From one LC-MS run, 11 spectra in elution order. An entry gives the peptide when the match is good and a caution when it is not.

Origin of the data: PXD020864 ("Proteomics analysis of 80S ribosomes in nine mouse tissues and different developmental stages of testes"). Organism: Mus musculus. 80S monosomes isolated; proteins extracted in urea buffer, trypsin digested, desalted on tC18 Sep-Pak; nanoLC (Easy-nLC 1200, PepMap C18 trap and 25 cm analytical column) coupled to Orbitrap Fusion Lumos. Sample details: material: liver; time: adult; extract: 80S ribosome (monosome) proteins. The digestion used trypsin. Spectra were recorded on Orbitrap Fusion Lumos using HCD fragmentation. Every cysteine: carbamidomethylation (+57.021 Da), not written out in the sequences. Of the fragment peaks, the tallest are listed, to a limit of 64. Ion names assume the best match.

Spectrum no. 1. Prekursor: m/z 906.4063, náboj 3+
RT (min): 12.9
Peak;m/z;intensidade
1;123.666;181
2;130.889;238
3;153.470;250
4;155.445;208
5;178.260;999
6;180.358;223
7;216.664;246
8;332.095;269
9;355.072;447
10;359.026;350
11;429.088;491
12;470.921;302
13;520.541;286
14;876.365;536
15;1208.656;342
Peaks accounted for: no assignments
Suggested sequence: none found

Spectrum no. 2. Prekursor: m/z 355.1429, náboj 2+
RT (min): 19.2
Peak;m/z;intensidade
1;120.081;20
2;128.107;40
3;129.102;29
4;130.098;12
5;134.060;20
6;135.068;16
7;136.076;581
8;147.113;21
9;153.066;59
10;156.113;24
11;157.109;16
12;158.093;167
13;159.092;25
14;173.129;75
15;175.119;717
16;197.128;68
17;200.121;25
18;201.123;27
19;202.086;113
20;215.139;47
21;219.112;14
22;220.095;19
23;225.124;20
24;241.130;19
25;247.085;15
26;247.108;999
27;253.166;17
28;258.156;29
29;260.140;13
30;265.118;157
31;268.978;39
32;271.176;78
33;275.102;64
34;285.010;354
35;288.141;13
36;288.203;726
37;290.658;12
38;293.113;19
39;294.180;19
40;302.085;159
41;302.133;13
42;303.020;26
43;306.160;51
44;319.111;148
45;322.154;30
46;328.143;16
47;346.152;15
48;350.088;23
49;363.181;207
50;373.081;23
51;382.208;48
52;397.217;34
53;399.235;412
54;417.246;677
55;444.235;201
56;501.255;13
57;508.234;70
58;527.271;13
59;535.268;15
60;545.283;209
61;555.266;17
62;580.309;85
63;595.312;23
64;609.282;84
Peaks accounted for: no assignments
Suggested sequence: none found

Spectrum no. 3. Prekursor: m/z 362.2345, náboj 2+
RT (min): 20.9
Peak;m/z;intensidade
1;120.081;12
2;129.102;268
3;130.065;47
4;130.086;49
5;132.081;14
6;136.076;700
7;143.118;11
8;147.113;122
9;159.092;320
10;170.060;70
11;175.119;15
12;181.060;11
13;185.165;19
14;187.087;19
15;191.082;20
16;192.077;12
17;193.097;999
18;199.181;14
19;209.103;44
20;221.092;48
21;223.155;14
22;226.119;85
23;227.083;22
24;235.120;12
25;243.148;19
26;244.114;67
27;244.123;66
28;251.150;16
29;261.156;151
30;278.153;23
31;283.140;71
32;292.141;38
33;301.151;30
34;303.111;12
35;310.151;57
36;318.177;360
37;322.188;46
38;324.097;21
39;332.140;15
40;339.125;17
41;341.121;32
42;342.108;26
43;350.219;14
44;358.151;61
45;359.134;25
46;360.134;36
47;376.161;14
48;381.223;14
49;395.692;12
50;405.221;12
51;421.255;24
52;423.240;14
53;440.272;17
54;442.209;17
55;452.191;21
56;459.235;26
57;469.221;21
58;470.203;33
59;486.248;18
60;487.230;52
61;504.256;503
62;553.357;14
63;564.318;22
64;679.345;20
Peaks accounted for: no assignments
Suggested sequence: no reliable match

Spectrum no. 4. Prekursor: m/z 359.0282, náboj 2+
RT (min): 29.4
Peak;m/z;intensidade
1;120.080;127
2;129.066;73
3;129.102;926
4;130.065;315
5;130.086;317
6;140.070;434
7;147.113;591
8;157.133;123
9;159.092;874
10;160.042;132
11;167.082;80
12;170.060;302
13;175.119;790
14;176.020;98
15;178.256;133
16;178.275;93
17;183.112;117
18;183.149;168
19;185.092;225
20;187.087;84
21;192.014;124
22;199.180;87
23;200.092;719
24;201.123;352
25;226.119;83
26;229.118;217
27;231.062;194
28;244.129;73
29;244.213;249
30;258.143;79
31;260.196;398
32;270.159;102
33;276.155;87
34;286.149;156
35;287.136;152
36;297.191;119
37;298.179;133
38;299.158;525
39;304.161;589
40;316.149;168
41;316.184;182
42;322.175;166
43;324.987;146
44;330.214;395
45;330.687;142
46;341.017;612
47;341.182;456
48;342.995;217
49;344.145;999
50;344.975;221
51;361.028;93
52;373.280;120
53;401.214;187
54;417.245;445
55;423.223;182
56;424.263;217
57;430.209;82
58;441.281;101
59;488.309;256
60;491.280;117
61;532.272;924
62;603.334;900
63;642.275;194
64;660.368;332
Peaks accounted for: no assignments
Suggested sequence: no confident match

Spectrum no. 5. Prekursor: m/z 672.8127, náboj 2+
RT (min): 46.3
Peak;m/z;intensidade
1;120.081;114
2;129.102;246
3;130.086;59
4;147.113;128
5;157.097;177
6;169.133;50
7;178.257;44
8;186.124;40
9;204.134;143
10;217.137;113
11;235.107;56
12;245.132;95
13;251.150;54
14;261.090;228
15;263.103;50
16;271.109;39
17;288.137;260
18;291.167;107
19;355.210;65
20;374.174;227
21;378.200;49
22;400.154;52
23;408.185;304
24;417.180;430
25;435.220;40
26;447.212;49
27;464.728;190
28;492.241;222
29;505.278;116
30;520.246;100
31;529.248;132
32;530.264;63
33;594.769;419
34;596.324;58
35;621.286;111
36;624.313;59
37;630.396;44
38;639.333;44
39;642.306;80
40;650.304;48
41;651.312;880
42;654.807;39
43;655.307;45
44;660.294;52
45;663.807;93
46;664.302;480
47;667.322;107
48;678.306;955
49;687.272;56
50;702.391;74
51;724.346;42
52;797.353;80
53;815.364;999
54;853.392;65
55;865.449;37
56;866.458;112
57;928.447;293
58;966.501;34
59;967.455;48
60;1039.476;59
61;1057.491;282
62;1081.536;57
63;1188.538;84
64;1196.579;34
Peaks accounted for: 664.302 -> parent-NH3 2+; 129.102 -> y1-H2O; 204.134 -> y2; 147.113 -> y1; 520.246 -> y8-NH3 2+; 663.807 -> parent-H2O 2+; 853.392 -> b6; 1039.476 -> y8-NH3; 130.086 -> y1-NH3; 447.212 -> y7 2+; 186.124 -> y2-H2O
Suggested sequence: KCYICKQCGK
Reliability: 30%
Competing matches: anything else [70%]

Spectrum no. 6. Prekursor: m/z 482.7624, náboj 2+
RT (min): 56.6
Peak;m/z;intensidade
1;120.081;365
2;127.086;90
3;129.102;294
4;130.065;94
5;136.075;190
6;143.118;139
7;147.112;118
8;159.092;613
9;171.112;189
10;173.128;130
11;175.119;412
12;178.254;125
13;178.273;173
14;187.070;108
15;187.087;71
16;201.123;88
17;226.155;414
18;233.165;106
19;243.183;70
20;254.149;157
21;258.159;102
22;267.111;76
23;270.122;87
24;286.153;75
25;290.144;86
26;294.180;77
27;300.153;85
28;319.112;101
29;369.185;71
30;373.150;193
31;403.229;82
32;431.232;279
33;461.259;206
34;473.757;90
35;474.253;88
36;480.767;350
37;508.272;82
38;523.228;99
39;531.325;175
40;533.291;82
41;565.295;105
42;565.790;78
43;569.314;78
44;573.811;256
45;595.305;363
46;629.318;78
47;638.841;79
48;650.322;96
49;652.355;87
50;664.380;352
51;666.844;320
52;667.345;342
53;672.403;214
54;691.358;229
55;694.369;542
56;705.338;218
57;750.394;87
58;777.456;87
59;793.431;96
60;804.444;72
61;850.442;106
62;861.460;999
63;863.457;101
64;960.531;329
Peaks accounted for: no assignments
Suggested sequence: not identified

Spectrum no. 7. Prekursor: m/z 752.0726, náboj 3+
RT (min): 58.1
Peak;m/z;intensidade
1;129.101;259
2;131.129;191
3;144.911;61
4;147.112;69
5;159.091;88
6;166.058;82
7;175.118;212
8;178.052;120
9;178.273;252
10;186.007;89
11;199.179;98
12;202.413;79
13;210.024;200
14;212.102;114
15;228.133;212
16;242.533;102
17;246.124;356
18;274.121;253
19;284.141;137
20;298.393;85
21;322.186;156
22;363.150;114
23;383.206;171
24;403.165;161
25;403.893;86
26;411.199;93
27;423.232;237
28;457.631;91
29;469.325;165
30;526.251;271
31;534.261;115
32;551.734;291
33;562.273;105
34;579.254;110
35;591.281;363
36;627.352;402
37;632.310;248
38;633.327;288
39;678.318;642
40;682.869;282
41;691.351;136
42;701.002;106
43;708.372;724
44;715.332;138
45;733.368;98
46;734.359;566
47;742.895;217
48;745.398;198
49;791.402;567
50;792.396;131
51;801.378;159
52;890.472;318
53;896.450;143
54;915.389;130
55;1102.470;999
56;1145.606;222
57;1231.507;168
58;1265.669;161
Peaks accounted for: 678.318 -> y8; 791.402 -> y9; 591.281 -> y7; 890.472 -> y10; 682.869 -> b13 2+; 175.118 -> y1; 228.133 -> b2; 1265.669 -> b12; 534.261 -> y6
Suggested sequence: VQEVLKEPDGGLVVLSGGGTSGR
Reliability: 90%
Modifications: none | Error: -0.2 ppm | From protein: Glucokinase regulatory protein (Gckr, Q91X44)

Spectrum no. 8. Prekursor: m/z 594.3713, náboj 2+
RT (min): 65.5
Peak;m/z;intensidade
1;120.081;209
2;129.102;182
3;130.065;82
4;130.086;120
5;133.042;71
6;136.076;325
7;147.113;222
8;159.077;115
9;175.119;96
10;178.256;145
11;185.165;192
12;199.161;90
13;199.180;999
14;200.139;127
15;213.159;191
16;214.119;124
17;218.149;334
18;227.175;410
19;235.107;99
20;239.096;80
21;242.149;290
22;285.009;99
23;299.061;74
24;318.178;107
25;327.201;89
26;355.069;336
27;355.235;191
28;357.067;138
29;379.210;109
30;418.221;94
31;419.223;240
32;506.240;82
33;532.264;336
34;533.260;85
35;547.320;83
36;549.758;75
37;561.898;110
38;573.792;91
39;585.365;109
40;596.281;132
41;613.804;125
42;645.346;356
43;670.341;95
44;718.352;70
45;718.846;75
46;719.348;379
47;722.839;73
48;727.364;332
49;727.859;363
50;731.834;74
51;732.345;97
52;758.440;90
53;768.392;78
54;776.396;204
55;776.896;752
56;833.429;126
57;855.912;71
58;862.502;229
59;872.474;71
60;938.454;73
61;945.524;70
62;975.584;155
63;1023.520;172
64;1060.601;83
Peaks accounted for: 862.502 -> y8; 185.165 -> a2; 213.159 -> b2; 975.584 -> y9; 585.365 -> parent-H2O 2+; 175.119 -> y1; 547.320 -> y5
Suggested sequence: VLITTLITASR
Reliability: 60%
Competing matches: anything else [40%]

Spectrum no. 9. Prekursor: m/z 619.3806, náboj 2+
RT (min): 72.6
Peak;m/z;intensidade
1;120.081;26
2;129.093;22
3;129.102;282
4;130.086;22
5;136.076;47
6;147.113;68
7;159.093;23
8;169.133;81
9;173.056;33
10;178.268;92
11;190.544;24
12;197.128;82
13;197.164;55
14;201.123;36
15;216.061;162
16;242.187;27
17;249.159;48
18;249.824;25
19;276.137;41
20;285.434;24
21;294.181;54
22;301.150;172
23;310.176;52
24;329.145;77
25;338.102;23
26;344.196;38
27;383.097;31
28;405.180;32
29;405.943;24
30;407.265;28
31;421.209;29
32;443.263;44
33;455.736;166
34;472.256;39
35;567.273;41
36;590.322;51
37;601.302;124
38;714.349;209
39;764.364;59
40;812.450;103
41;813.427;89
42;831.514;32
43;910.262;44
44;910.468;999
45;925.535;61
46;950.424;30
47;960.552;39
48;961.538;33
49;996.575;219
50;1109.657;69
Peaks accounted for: no assignments
Suggested sequence: no reliable match

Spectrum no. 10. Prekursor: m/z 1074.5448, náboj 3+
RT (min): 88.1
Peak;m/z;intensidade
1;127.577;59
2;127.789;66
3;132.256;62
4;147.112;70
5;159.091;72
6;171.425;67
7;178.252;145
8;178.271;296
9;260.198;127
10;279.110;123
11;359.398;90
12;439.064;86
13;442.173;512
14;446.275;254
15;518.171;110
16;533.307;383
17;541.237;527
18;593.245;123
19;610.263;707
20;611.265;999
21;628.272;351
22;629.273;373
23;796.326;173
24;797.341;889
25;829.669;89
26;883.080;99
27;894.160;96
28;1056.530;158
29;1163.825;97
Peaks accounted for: no assignments
Suggested sequence: none found

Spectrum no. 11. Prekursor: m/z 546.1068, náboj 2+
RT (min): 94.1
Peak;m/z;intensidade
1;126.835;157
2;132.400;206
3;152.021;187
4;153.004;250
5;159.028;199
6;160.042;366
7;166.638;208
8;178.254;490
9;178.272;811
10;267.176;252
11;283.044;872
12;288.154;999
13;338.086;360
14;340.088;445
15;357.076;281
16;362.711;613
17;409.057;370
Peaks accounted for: no assignments
Suggested sequence: no reliable match